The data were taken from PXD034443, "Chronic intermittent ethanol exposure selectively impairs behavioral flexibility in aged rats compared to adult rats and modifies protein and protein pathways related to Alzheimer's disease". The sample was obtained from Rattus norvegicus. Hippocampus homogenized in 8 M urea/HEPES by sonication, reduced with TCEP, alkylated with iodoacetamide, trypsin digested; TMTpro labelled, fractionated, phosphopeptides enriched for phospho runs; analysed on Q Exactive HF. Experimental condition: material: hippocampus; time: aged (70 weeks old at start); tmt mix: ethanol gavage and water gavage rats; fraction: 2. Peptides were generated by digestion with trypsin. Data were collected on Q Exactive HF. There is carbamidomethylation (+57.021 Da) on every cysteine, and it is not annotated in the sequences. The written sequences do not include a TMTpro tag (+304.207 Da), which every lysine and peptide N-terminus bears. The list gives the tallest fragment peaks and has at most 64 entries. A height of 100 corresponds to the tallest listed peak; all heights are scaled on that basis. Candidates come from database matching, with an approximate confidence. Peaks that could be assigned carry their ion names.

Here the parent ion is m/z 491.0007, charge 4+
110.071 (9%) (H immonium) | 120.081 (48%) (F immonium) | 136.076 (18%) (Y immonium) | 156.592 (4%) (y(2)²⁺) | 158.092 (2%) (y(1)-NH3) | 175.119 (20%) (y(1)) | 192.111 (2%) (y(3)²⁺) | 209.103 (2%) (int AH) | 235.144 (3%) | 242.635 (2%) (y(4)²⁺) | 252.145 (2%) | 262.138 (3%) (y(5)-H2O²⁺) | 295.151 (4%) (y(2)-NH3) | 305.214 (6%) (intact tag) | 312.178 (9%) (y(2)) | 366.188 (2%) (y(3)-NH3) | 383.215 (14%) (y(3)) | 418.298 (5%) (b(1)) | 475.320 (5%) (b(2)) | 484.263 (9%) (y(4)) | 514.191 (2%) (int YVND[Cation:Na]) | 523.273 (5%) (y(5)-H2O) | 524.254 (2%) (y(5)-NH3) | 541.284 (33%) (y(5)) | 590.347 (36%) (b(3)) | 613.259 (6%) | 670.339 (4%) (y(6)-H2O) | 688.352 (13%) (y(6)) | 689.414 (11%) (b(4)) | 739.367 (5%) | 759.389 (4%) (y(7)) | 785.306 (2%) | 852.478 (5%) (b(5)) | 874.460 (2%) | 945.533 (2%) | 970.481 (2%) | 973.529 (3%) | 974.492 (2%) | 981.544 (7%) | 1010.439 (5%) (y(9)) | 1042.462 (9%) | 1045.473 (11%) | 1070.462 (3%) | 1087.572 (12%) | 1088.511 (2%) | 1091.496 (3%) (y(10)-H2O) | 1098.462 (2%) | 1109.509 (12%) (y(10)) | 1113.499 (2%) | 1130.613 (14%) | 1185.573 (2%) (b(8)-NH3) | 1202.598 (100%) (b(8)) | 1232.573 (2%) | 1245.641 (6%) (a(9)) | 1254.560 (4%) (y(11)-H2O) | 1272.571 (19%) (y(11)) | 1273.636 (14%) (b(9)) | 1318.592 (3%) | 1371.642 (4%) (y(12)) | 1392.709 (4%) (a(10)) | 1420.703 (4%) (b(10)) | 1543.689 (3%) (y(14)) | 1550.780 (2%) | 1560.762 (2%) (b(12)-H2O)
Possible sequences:
- LGDVYVNDAFGTAHR, carrying a sodium ion in place of a proton (+21.982 Da) at an undetermined site 90%